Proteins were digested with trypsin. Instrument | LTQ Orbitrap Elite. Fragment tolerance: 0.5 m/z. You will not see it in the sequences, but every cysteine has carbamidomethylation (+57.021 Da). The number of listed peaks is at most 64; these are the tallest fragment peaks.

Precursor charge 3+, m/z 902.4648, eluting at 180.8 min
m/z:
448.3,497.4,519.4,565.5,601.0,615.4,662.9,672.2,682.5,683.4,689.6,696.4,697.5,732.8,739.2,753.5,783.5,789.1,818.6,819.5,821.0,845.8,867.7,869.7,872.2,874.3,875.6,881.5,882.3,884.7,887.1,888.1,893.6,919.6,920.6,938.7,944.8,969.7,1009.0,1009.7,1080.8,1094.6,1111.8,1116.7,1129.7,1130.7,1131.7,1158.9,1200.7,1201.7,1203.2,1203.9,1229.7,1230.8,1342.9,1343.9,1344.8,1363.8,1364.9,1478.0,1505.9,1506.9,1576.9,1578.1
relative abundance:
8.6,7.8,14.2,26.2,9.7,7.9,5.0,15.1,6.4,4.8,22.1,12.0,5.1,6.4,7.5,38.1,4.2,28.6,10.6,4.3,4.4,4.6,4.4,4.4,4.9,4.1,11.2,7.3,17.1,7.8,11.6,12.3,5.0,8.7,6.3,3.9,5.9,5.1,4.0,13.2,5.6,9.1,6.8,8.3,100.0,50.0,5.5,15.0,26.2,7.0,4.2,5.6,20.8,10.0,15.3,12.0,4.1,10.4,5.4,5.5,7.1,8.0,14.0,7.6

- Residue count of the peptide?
  26 residues long.

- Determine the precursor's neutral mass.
  Evaluating 3 × (m/z − 1.00728) gives 2704.373 Da.

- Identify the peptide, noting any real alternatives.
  {"WNPVAGASGYLILYAPLTEGLAGDEK": "99%"}

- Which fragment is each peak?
  448.3 -> y4 | 497.4 -> b4 | 519.4 -> y5 | 565.5 -> y11++ | 601.0 -> y12++ | 662.9 -> b13-H2O++ | 672.2 -> b13++ | 682.5 -> y13++ | 689.6 -> y7 | 696.4 -> b7 | 697.5 -> b7 iso1 | 739.2 -> y14++ | 753.5 -> b14++ | 783.5 -> b8 | 789.1 -> b15++ | 818.6 -> y8 | 819.5 -> y8 iso1 | 919.6 -> y9 | 920.6 -> y9 iso1 | 944.8 -> b18++ | 1116.7 -> b11 | 1129.7 -> y11 | 1130.7 -> y11 iso1 | 1200.7 -> y12 | 1203.2 -> y24++ | 1229.7 -> b12 | 1230.8 -> b12 iso1 | 1342.9 -> b13 | 1343.9 -> b13 iso1 | 1363.8 -> y13 | 1364.9 -> y13 iso1 | 1505.9 -> b14 | 1506.9 -> b14 iso1 | 1576.9 -> b15 | 1578.1 -> b15 iso1

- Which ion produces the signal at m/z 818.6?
  That peak, m/z 818.6, is y8: the last 8 residues (EGLAGDEK), charge 1+.